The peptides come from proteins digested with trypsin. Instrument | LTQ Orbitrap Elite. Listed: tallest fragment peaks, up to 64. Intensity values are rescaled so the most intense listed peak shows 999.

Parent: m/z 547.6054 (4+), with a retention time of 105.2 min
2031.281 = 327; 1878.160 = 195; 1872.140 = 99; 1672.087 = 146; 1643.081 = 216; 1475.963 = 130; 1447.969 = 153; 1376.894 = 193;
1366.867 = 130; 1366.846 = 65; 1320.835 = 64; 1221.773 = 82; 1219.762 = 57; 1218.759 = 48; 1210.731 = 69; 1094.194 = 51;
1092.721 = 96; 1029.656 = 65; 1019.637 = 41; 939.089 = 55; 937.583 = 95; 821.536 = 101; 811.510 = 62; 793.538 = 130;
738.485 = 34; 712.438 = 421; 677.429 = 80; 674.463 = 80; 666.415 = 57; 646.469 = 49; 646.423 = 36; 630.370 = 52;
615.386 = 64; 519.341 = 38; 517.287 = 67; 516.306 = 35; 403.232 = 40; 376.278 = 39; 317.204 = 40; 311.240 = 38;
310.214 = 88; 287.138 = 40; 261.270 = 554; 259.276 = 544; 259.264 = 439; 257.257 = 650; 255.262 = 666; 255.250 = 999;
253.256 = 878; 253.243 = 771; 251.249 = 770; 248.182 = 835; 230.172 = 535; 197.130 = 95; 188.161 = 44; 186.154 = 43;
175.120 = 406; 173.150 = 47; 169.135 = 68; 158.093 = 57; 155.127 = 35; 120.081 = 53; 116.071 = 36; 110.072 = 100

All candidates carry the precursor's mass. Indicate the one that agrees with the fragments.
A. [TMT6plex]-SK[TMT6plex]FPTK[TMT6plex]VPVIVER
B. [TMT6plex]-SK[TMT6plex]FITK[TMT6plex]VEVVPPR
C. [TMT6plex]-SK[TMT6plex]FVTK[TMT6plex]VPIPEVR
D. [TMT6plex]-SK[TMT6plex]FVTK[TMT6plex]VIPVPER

(A)

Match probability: 99%
Peak labels:
- 175.120: y(1)
- 403.232: y(3)
- 615.386: y(5)
- 712.438: y(6)
- 811.510: y(7)
- 1366.867: y(10)
- 317.204: b(1)
- 674.463: b(2)
- 821.536: b(3)
- 1019.637: b(5)
- 1376.894: b(6)
- 1475.963: b(7)
- 738.485: b(7)++
- 1672.087: b(9)
- 158.093: y(1)-NH3
- 287.138: y(2)-NH3
- 646.469: a(2)
- 793.538: a(3)
- 1447.969: a(7)
- 1094.194: p++
- 120.081: immonium F
- 230.172: cleaved tag